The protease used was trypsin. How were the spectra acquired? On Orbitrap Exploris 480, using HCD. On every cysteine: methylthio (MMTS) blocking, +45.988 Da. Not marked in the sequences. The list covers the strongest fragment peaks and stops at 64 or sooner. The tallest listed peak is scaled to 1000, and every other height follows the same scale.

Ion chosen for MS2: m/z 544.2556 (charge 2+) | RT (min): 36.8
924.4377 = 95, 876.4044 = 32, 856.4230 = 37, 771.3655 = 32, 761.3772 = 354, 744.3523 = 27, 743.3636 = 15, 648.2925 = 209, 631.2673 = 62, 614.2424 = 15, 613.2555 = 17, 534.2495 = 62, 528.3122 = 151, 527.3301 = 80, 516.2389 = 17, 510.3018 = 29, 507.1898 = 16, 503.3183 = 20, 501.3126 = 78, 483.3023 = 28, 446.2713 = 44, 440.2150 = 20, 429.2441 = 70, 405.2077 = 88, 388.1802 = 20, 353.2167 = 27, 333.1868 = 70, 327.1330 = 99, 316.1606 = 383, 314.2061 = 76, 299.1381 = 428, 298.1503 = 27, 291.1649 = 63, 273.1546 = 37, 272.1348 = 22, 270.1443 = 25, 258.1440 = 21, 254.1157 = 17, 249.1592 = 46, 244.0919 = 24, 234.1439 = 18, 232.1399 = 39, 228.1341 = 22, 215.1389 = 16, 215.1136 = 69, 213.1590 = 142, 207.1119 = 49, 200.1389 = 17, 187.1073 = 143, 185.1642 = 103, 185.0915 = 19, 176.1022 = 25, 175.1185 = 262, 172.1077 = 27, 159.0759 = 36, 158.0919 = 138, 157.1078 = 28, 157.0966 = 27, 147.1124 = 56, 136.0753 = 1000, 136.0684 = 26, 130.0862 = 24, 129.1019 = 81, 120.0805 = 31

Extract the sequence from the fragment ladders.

The precursor appears at m/z 544.2556 with charge 2+; its neutral mass is 1086.497 Da.

y ions: C-terminus first, starting mass water plus a proton (19.018):
y1 147.1124: +128.0946 = K
y2 234.1439: +87.0315 = S
y3 291.1649: +57.0210 = G
y4 405.2077: +114.0428 = N
y5 534.2495: +129.0418 = E
y6 648.2925: +114.0430 = N
y7 761.3772: +113.0847 = L/I
y8 924.4377: +163.0605 = Y
Beyond the last y ion, up to the whole peptide (MH+): 163.07 = Y

b ladder from the N-terminus, baseline proton = 1.007:
b2 327.1330: +326.1257 = a gap consistent with Y + Y
b3 440.2150: +113.0820 = L/I

The peptide in the match is YYINENGSK, at 1086.498 Da by calculation. Note that the steps do not separate L from I.

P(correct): 99%
Explained peaks:
136.08 imm. Y
299.14 a2
761.38 y7
648.29 y6
327.13 b2
924.44 y8
405.21 y4
129.10 y1-18
291.16 y3
631.27 y6-17
534.25 y5
147.11 y1
273.15 y3-18
744.35 y7-17
244.09 int(NE)
130.09 y1-17
228.13 int(IN)
388.18 y4-17
440.22 b3
234.14 y2
200.14 int(IN-28)
516.24 y5-18
743.36 y7-18